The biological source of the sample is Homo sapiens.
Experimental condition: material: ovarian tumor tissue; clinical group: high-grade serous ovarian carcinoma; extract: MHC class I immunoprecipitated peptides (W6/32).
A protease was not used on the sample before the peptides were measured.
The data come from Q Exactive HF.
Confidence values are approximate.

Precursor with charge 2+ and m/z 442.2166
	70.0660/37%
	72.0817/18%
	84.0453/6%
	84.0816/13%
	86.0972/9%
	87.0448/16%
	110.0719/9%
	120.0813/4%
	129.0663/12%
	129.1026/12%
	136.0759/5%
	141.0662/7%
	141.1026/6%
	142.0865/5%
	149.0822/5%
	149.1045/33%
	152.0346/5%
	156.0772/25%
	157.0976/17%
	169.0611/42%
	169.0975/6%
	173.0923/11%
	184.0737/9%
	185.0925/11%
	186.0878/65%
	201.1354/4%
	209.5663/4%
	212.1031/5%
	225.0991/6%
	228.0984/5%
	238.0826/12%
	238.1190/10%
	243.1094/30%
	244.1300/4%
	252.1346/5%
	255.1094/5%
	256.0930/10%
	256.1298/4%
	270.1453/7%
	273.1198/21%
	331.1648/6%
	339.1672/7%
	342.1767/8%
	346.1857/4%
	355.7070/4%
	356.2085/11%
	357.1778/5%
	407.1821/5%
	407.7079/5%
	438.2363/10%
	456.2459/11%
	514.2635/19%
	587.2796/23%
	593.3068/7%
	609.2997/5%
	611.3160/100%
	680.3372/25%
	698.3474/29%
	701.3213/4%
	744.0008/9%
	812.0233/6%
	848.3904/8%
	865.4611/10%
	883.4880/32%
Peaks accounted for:
y1 156.0772
y2 243.1094
y3 342.1767
y5 514.2635
y6 611.3160
y7 698.3474
b2 186.0878
b3 273.1198
y2-H2O 225.0991
y6-H2O 593.3068
y7-H2O 680.3372
b2-NH3 169.0611
b3-H2O 255.1094
b3-NH3 256.0930
internal PA-CO 141.1026
internal SP-CO 157.0976
internal PA 169.0975
internal AT 173.0923
internal SP 185.0925
internal SPA-H2O 238.1190
internal PAT-H2O 252.1346
internal SPA 256.1298
internal PAT 270.1453
internal SPAT 357.1778
internal PATVS 456.2459
Imm-P 70.0660
Imm-V 72.0817
Imm-Q-NH3 84.0453
Imm-H 110.0719
Match: GQSPATVSH, probability 99%
Modifications: none
Chemical formula: C36H58N12O14
Error: -1.0 ppm
Share of listed intensity explained: 64%
Cleavages seen: 6 of 8
Stretches of unproven order: G1-Q2, A5-T6